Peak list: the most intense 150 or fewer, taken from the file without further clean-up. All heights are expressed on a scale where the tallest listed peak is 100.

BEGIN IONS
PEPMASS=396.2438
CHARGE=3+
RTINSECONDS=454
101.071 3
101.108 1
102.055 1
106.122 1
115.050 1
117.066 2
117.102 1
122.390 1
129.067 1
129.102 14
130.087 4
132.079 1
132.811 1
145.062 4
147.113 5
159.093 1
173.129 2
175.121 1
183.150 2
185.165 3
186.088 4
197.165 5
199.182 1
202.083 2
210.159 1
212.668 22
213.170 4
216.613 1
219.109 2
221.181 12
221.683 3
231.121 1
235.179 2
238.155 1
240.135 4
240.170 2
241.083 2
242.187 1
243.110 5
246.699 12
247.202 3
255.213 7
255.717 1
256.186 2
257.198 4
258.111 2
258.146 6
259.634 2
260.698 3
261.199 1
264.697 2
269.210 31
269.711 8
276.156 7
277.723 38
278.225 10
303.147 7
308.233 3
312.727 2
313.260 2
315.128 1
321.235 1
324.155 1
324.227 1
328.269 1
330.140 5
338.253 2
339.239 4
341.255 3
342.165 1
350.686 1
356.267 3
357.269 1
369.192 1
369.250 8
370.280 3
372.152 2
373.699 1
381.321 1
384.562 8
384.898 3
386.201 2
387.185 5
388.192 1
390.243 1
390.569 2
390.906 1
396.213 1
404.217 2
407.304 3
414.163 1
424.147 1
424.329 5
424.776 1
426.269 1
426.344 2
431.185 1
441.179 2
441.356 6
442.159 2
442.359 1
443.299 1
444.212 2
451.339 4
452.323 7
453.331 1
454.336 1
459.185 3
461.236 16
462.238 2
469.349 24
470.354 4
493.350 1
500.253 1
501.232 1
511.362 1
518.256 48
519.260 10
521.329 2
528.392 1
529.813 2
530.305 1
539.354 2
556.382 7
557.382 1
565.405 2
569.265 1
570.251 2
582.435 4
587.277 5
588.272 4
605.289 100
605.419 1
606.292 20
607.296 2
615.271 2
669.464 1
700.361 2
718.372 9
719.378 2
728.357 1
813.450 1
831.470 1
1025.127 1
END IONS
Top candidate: KKVILSGGQEK (confident)
Formula: C52H95N15O16; Monoisotopic mass: 1185.7081 Da; Matched intensity: 58%; Species: Akkermansia muciniphila; Observed mass: 1185.710 Da; Order not shown by the fragments: none
Interpreted peaks: 605.289 = y6+; 518.256 = y5+; 469.349 = b4+; 606.292 = y6+ isotope; 461.236 = y4+; 129.102 = b2++; 519.260 = y5+ isotope; 718.372 = y7+; 276.156 = y2+; 452.323 = b4-NH3+; 303.147 = y6++; 441.356 = a4+; 258.146 = y2-H2O+; 587.277 = y6-H2O+; 147.113 = y1+; 330.140 = internal-SGGQ; 387.185 = y3-NH3+; 243.110 = internal-GGQ; 257.198 = b2+; 470.354 = b4+ isotope; 582.435 = b5+; 339.239 = b3-NH3+; 451.339 = b4-H2O+; 130.087 = y1-NH3+; 145.062 = internal-SG; 186.088 = internal-GQ; 341.255 = internal-KVI; 356.267 = b3+; 101.071 = immonium Q; 372.152 = internal-GGQE; 338.253 = b3-H2O+; 386.201 = y3-H2O+; 117.066 = internal-SG-CO; 235.179 = b4++; 390.569 = precursor-NH3+++; 462.238 = y4+ isotope; 240.170 = b2-NH3+; 404.217 = y3+; 607.296 = y6+ 2nd isotope; 258.111 = internal-QE; 700.361 = y7-H2O+; 444.212 = y4-NH3+; 259.634 = y5++; 202.083 = internal-SGG; 565.405 = b5-NH3+; 719.378 = y7+ isotope; 529.813 = y10++; 442.359 = a4+ isotope; 501.232 = y5-NH3+; 453.331 = b4-NH3+ isotope; 500.253 = y5-H2O+; 454.336 = internal-KVIL; 388.192 = y3-NH3+ isotope; 390.243 = precursor-H2O+++; 813.450 = y8-H2O+; 390.906 = precursor-NH3+++ isotope; 669.464 = b6+; 101.108 = a1+; 350.686 = y7-H2O++; 328.269 = a3+; 315.128 = internal-GQE; 102.055 = immonium E; 231.121 = y4++; 357.269 = b3+ isotope; 115.050 = internal-GG

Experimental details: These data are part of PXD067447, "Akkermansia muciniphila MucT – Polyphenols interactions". The sample is from Akkermansia muciniphila ATCC BAA-835. Sample conditions: strain: MucT (ATCC BAA-835); material: cells; medium: basal medium; treatment: vehicle control; time: 21 h. enzyme=trypsin. Note that the data were acquired on Orbitrap Exploris 480 with HCD fragmentation.